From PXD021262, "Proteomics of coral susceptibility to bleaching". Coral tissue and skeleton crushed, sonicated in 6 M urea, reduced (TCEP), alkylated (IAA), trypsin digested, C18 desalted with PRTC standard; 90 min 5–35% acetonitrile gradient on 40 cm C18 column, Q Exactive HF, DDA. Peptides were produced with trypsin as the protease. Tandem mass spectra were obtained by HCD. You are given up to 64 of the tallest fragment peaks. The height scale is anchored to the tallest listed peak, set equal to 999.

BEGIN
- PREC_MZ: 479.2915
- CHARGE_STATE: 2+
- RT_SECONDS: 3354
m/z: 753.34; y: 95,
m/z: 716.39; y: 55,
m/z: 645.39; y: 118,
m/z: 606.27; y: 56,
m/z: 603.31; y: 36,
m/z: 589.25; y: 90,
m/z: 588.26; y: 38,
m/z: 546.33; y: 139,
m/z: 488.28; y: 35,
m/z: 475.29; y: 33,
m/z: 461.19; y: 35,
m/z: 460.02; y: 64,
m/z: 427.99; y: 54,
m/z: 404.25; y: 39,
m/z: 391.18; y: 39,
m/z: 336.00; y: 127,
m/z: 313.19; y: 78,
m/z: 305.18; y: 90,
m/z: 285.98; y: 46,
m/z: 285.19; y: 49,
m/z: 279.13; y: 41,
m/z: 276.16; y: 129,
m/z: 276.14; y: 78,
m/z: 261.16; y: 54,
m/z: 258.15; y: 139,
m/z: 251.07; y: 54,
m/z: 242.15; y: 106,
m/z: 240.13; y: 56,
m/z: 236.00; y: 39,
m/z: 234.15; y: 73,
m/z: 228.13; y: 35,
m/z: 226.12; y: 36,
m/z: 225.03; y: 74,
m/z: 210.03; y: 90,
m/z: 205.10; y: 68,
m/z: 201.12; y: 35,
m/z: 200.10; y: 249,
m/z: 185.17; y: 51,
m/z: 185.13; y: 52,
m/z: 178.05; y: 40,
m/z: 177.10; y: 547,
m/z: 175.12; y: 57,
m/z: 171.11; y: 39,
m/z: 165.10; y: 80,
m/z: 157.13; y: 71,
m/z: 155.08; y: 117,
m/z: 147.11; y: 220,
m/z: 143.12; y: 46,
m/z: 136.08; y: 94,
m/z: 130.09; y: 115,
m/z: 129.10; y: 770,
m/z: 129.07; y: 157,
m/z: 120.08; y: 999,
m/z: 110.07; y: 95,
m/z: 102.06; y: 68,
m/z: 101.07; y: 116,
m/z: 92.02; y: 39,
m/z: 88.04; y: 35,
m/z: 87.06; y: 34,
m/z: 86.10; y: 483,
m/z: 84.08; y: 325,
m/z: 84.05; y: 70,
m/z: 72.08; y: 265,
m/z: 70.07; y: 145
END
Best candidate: GAALVAAVASK
Confidence: confident
Other contenders: none
Mods: none; Calculated mass: 956.5655 Da; Bonds covered: 9 of 10; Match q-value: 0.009; Order not shown by the fragments: G1-A2
Annotation: y1-H2O (129.10), imm(L/I) (86.10), imm(K-NH3) (84.08), imm(V) (72.08), b3 (200.10), y1 (147.11), b2 (129.07), internal VAS (258.15), y6 (546.33), y7 (645.39), a2 (101.07), y1-NH3 (130.09), internal VAA (242.15), y3 (305.18), b4 (313.19), y2 (234.15), internal VAS-H2O (240.13), a4 (285.19), y4 (404.25), y5 (475.29)